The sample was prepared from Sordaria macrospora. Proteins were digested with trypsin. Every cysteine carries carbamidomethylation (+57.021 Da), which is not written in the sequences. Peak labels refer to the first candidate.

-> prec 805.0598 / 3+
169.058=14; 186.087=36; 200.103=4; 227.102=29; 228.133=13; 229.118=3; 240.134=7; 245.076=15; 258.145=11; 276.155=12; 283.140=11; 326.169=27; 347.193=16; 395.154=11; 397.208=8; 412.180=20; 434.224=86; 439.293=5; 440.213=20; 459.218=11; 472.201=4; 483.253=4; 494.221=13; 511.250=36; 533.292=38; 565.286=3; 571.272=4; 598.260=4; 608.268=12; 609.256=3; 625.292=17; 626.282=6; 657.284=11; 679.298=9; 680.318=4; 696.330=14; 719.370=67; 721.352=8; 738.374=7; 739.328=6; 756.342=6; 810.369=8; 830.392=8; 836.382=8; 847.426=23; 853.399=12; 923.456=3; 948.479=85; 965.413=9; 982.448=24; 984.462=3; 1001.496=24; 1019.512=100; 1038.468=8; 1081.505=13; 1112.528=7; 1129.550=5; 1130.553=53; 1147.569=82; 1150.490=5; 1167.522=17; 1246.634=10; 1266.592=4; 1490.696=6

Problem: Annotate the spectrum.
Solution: y(2) at 276.155; y(3) at 347.193; y(4) at 434.224; y(5) at 533.292; y(6) at 719.370; y(7) at 847.426; y(8) at 948.479; y(9) at 1019.512; y(10) at 1147.569; y(11) at 1246.634; y(13) at 1490.696; y(18)++ at 1001.496; b(2) at 186.087; b(3) at 283.140; b(4) at 412.180; b(5) at 511.250; b(6) at 625.292; b(7) at 696.330; b(8) at 810.369; b(9) at 923.456; b(10) at 1038.468; b(11) at 1167.522; b(12) at 1266.592; y(2)-H2O at 258.145; y(7)-NH3 at 830.392; y(10)-H2O at 1129.550; y(10)-NH3 at 1130.553; y(10)-H2O++ at 565.286; b(2)-NH3 at 169.058; b(4)-NH3 at 395.154; b(5)-NH3 at 494.221; b(6)-NH3 at 608.268; b(7)-NH3 at 679.298; b(11)-NH3 at 1150.490; a(5) at 483.253; int. QA at 200.103; int. PE at 227.102; int. NL at 228.133; int. EV at 229.118; int. N[+0.9840]E at 245.076; int. PEV at 326.169; int. NPEV at 440.213; int. NLN[+0.9840]E at 472.201

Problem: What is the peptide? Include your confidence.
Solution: ANPEVNANLN[+0.9840]EVQATQWVSAEK (near certain)

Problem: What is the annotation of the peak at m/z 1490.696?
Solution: The peak at m/z 1490.696 comes from y(13), that is, the last 13 residues (NEVQATQWVSAEK), charge 1+.